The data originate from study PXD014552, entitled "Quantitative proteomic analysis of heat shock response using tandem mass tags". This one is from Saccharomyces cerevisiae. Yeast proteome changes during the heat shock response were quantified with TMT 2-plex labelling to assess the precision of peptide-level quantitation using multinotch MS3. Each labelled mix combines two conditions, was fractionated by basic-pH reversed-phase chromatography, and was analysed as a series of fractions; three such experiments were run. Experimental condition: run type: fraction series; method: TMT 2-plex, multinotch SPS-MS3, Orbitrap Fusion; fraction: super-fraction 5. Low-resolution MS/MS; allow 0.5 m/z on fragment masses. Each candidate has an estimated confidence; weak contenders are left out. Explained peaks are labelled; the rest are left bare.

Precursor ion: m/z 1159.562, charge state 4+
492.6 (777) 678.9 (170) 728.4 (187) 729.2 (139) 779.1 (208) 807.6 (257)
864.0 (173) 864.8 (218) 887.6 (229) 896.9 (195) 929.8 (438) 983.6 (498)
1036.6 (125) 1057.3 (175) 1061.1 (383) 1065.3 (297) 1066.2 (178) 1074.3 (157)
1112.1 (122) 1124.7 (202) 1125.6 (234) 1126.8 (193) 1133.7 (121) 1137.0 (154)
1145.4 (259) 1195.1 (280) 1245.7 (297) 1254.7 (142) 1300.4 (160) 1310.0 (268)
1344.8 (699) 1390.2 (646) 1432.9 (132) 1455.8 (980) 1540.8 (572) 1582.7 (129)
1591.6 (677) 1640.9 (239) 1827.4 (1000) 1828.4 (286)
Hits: no peptide assigned